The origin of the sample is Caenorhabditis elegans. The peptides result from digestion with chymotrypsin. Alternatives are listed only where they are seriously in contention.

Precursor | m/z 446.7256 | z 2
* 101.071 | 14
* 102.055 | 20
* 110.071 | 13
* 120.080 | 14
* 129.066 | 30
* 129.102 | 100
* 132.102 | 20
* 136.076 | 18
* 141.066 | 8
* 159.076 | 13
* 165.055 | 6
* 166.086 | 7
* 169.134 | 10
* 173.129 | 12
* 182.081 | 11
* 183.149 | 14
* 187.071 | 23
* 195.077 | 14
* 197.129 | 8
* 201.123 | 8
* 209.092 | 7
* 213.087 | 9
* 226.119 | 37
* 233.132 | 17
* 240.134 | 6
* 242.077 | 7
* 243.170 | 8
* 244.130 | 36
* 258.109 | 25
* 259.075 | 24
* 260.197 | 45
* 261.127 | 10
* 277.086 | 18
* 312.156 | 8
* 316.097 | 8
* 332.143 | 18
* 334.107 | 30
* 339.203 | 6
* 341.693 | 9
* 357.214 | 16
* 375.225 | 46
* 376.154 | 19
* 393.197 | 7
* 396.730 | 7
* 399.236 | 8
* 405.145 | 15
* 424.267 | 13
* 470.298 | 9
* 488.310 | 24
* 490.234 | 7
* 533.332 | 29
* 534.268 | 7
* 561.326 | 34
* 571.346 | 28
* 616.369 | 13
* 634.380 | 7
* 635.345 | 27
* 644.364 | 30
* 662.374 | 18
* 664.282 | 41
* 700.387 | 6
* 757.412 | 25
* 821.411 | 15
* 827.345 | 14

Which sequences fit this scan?
AGEM[Oxidation]IDKL
Probability: 99%

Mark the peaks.
101.071 [a2+], 102.055 [E immonium], 129.066 [b2+], 132.102 [y1+], 243.170 [y2-NH3+], 258.109 [b3+], 260.197 [y2+], 316.097 [internal GEM[Oxidation]-H2O], 334.107 [internal GEM[Oxidation]], 357.214 [y3-H2O+], 375.225 [y3+], 376.154 [internal M[Oxidation]ID], 405.145 [b4+], 470.298 [y4-H2O+], 488.310 [y4+], 571.346 [y5-CH4SO+], 635.345 [y5+], 700.387 [y6-CH4SO+], 757.412 [y7-CH4SO+], 821.411 [y7+]